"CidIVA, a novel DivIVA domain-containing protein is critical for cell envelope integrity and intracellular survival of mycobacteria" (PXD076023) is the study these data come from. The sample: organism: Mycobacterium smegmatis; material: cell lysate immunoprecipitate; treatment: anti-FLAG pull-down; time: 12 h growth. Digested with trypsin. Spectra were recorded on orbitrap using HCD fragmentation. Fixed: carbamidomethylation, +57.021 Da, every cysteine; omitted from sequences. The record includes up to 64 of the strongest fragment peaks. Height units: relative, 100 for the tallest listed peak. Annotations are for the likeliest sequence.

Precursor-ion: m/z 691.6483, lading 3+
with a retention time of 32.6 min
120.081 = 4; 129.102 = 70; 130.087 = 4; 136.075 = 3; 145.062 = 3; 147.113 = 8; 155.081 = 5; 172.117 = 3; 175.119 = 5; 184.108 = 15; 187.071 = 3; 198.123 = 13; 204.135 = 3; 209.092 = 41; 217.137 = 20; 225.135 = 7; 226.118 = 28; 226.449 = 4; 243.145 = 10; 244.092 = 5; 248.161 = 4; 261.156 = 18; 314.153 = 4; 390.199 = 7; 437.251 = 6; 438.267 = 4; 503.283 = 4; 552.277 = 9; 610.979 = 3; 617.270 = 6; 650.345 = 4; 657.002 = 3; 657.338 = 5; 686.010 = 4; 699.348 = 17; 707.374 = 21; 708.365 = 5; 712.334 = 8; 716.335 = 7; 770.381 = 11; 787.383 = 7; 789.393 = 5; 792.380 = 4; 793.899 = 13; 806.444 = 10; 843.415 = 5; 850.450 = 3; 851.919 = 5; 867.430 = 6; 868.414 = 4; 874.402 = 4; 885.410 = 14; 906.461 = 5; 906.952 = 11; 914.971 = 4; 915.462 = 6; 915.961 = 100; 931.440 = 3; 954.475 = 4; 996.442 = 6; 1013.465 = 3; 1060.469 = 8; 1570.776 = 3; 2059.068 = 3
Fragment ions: y1 at 175.119 | y3 at 437.251 | y4 at 552.277 | y5 at 699.348 | y6 at 770.381 | y7 at 885.410 | y8 at 1013.465 | b2 at 145.062 | b6 at 617.270 | b7 at 716.335 | b8 at 787.383 | b9 at 874.402 | b10 at 931.440 | b11 at 1060.469 | y8-NH3 at 996.442 | F immonium at 120.081 | Y immonium at 136.075
ID: SGTAHYVASGEQDAFDYVR
Chance of being right: 0.99
Molecular formula: C90H129N25O32
Theoretical neutral mass: 2071.9235 Da
Precursor error: -0.2 ppm
Share of listed intensity explained: 18%
Bond coverage: 13 of 18
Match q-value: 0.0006
Neutral mass: 2071.923 Da
Residues the ladder does not order: S1-G2, T3-Y6, Y17-V18